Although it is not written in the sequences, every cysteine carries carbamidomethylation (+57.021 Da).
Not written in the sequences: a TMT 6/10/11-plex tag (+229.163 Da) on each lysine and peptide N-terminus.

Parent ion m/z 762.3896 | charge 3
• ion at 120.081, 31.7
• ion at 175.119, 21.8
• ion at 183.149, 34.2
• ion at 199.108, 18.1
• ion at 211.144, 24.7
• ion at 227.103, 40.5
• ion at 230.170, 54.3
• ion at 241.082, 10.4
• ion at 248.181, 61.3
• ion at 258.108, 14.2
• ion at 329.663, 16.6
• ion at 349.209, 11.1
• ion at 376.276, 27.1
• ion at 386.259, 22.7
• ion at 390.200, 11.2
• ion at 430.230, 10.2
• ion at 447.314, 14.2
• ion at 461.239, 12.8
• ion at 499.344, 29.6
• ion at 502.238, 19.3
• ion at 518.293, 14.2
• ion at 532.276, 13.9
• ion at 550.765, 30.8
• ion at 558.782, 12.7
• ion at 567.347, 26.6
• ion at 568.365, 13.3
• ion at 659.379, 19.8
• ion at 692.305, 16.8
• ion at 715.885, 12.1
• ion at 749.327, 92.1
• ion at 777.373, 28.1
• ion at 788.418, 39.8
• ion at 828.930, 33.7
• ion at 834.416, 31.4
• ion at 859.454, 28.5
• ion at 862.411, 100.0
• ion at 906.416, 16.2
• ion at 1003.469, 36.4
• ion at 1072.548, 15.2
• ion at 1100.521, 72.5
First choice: CAACGLPILPPEGSDETIR
Match probability: 99%
Other contenders: none
Modified residues: only the fixed ones; Monoisotopic mass: 2284.1394 Da; Bonds covered: 13 of 18; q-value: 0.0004; Residues the ladder does not order: P7-I8, G13-D15, E16-I18
Peak labels:
175.12  y1
183.15  LP-CO internal
199.11  PE-CO internal
211.14  LP internal
227.10  PE internal
230.17  whole tag
390.20  b1
461.24  b2
502.24  y9^2+
518.29  y4
532.28  b3
550.77  y10^2+
692.31  b4
749.33  b5
777.37  y7
788.42  y15-H2O^2+
834.42  a6
862.41  b6
906.42  y8
1003.47  y9
1072.55  b8
1100.52  y10

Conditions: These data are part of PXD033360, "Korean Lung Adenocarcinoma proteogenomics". Sample: Homo sapiens. Recorded for this sample: material: lung tissue; clinical group: never-smoker lung adenocarcinoma without EGFR or ALK alteration; extract: tryptic peptides, high-pH reversed-phase fraction, global proteome; fraction: 8. The peptides come from proteins digested with trypsin. Instrument and fragmentation method: Q Exactive, HCD.